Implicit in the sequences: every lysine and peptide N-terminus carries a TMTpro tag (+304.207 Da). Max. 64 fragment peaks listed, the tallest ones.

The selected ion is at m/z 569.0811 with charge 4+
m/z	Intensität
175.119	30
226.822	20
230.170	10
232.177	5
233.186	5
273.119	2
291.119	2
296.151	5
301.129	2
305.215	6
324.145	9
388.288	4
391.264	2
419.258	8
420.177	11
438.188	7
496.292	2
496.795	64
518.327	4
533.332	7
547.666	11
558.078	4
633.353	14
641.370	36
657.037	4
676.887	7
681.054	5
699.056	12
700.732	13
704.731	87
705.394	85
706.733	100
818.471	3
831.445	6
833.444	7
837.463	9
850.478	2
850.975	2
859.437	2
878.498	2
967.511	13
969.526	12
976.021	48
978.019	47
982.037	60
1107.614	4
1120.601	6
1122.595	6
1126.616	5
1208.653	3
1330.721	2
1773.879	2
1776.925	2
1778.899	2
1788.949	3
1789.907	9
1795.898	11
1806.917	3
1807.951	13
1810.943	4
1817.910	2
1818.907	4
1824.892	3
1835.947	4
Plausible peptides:
1) NVDKTDAAQKDR [99%]
Error: -0.2 ppm | Cleavages seen: 8 of 11 | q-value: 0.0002 | Residues whose order the peaks leave open: A8-D11
Identified fragments: 175.119 [y1+] | 273.119 [y2-NH3+] | 305.215 [cleaved tag] | 391.264 [a1+] | 419.258 [b1+] | 496.795 [y6++] | 518.327 [b2+] | 533.332 [b4++] | 633.353 [b3+] | 641.370 [b6++] | 676.887 [b7++] | 878.498 [y10++] | 1107.614 [y7+] | 1208.653 [y8+]

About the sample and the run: The sample was digested using trypsin. Mass spectrometer: Orbitrap Fusion Lumos.